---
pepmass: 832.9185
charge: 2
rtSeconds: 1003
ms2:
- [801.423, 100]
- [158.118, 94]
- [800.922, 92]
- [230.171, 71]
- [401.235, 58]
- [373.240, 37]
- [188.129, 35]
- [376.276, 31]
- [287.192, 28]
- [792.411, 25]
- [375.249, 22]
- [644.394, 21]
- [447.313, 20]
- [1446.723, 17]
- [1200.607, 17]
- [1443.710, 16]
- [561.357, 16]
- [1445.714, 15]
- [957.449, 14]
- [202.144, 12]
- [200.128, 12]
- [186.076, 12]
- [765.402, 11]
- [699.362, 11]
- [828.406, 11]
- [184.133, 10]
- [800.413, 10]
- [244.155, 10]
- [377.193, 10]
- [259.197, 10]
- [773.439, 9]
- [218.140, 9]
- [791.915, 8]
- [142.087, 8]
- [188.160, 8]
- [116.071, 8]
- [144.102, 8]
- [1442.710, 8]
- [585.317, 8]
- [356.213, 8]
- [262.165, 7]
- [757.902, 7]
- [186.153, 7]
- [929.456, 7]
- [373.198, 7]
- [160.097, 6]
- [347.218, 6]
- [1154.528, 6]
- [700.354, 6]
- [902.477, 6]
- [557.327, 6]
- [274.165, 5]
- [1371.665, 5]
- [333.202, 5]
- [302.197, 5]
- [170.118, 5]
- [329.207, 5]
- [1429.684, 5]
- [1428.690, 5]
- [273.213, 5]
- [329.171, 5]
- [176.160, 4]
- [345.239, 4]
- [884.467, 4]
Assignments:
801.42	prec-CH4SO++ isotope
800.92	prec-CH4SO++
230.17	whole tag
401.24	b2
373.24	a2
376.28	y1
287.19	b1
644.39	y4-CH4SO
447.31	y2
1200.61	y9-CH4SO
561.36	y3
957.45	b7
699.36	b5
828.41	b6
800.41	a6
259.20	a1
773.44	y5-CH4SO
585.32	b4
929.46	a7
1154.53	b9-CH4SO
902.48	y6-CH4SO
557.33	a4
ID: (+229.16)-GNPSNEEM(+15.99)NAK(+229.16) (confidence 99%)
PTMs: a TMT 6/10/11-plex tag on the N-terminus, oxidation on M8 and a TMT 6/10/11-plex tag on K11
Molecular formula: C62[13C]8H115N17[15N]2O25S
Calculated monoisotopic mass: 1663.8241 Da
Backbone bonds with an ion: 9 of 10
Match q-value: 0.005
Protein: Myosin light chain 1/3, skeletal muscle isoform (Myl1, P05977)
Neutral mass: 1663.822 Da
Cleavage: one end was not made by the enzyme

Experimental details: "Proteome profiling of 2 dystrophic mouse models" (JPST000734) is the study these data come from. This sample is of Mus musculus origin. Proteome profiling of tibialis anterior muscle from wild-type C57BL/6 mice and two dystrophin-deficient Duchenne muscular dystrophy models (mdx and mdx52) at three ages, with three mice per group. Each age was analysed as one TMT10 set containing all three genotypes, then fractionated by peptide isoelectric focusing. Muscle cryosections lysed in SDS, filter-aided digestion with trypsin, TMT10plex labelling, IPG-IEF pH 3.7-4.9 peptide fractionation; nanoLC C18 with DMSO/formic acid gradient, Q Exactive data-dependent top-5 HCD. Protein digestion was performed with trypsin. Instrument: Q Exactive, HCD.